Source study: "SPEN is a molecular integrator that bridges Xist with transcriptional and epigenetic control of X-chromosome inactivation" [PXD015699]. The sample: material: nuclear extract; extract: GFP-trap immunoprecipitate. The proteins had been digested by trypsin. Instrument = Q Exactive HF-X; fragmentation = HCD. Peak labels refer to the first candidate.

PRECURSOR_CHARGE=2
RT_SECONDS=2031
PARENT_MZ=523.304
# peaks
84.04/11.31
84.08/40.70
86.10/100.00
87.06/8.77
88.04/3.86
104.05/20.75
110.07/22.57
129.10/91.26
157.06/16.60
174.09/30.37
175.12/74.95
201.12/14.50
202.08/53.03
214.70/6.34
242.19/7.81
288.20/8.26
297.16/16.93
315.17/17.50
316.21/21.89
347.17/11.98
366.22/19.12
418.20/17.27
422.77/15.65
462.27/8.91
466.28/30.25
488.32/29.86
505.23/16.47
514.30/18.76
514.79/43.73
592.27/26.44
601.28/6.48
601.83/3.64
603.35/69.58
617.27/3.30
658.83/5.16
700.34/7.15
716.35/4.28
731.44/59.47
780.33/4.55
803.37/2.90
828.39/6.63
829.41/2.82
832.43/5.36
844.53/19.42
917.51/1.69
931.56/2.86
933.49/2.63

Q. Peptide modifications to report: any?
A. None.

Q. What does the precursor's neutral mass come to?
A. Result 1044.593 Da; calc: (m/z − 1.00728) × 2.

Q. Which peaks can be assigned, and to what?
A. y1 (175.12); y2 (288.20); y4 (488.32); y5 (603.35); y6 (731.44); y6++ (366.22); y7 (844.53); y7++ (422.77); y8 (931.56); y8++ (466.28); b2 (202.08); b3 (315.17); b3-H2O (297.16); a1 (87.06); a2 (174.09); precursor-H2O++ (514.30); precursor-NH3++ (514.79); int(SL) (201.12); int(LK) (242.19); imm(K-NH3) (84.08); imm(L/I) (86.10); imm(D) (88.04)

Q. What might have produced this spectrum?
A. NSLKDSLLR
Match probability: 0.99
Other candidates: nothing close

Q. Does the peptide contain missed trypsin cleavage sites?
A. 1: after K4.

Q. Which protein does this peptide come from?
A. Sentrin-specific protease 1 (Senp1, P59110), residues 228 to 236.